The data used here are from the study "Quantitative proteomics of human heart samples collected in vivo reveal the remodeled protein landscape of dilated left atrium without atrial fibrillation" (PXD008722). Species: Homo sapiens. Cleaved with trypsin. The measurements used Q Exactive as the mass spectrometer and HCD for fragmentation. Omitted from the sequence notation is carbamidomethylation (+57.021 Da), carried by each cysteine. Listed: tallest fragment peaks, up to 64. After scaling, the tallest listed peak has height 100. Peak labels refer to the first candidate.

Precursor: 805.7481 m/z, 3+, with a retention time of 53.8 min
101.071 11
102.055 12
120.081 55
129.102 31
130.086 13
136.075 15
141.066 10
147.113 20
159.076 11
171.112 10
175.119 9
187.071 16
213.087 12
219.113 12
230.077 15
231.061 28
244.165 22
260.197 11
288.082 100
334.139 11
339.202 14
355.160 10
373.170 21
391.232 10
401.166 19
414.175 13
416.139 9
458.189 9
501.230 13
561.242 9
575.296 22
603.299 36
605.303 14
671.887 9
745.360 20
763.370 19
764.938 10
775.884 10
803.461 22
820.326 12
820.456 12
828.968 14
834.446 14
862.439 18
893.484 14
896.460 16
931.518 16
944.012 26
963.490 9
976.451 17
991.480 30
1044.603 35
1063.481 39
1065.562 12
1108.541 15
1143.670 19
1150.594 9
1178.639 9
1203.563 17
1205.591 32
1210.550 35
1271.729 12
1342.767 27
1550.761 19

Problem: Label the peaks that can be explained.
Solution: 101.071 Q immonium; 102.055 E immonium; 129.102 y1-H2O; 130.086 y1-NH3; 147.113 y1; 159.076 a2; 187.071 b2; 230.077 internal DGG; 260.197 y2; 288.082 internal DDG; 416.139 b5; 671.887 y12^2; 764.938 y14^2; 803.461 y7; 820.456 y15-NH3^2; 828.968 y15^2; 893.484 y16^2; 931.518 y8; 944.012 y17^2; 1044.603 y9; 1143.670 y10; 1271.729 y11; 1342.767 y12

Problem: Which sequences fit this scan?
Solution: ADDGGLTEQSVAQVLQSAKEQIK
ID confidence: 99%
Another precursor seems to contribute: RYLGDASVEPDPLQMPTFPPDYGFPERK, charge 4, m/z 806.40; its peaks: 605.303 b5; 763.370 b7; 862.439 b8; 896.460 y7; 991.480 b9; 1108.541 y9; 1203.563 b11; 1205.591 y10; 1550.761 y13